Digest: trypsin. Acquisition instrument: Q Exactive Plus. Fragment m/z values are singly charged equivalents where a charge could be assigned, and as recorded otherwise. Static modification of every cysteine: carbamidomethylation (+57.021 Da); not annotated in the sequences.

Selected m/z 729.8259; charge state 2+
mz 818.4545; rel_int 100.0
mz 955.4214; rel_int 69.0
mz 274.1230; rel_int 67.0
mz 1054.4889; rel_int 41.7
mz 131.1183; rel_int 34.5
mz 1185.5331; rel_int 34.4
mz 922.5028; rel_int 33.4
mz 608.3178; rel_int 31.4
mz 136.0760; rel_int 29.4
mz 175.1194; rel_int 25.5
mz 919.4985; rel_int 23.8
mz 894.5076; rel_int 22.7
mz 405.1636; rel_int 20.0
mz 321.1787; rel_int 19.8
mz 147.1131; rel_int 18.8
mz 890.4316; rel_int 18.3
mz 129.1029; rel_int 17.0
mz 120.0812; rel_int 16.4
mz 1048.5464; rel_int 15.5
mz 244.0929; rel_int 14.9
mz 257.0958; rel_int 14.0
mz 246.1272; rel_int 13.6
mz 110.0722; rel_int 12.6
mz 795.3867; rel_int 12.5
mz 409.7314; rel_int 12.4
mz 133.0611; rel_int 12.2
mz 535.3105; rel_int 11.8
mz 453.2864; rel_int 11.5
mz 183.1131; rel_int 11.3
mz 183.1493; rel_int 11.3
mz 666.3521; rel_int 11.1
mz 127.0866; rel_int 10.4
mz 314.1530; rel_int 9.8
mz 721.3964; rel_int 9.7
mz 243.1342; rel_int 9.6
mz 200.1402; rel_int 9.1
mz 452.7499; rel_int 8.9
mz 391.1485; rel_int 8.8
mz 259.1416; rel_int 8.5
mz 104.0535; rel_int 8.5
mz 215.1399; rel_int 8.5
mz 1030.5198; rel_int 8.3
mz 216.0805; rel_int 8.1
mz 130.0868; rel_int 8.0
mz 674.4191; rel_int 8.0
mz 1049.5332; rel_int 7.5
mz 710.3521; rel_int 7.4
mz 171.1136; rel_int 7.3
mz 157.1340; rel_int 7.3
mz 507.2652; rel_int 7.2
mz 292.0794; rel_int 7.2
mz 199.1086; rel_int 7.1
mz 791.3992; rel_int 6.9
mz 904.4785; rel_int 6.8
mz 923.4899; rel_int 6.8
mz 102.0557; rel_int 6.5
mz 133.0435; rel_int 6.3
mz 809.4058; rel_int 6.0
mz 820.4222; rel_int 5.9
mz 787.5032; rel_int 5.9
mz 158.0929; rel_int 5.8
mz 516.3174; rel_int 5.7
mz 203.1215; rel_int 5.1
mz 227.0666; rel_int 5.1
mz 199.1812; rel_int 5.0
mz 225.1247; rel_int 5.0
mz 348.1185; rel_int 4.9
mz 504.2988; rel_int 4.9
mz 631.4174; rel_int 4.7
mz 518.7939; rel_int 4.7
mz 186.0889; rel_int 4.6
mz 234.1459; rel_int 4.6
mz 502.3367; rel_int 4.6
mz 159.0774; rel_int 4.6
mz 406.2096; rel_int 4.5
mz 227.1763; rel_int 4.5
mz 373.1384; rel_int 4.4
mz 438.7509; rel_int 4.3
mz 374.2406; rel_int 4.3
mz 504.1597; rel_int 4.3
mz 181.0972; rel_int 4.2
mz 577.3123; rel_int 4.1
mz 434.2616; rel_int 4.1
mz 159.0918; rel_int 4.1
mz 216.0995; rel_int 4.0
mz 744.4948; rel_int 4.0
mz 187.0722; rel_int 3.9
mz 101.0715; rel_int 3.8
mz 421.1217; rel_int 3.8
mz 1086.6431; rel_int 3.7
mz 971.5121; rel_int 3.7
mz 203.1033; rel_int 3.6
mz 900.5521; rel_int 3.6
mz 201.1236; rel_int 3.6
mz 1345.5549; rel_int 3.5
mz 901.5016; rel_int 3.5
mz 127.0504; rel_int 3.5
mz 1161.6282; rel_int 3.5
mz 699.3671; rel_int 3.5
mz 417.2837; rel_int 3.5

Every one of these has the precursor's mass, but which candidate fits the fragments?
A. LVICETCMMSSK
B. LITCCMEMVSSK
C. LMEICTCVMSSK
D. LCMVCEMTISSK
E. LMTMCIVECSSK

D; LCMVCEMTISSK.

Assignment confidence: very strong, 99%
Assignments: 955.4214 is y8; 274.1230 is b2; 1054.4889 is y9; 1185.5331 is y10; 405.1636 is b3; 321.1787 is y3; 147.1131 is y1; 129.1029 is y1-H2O; 246.1272 is a2; 795.3867 is y7; 535.3105 is y5; 666.3521 is y6; 391.1485 is internal CMV; 104.0535 is imm(M); 130.0868 is y1-NH3; 102.0557 is imm(E); 133.0435 is imm(C(cam)); 234.1459 is y2; 434.2616 is y4; 421.1217 is internal CEM; 1345.5549 is y11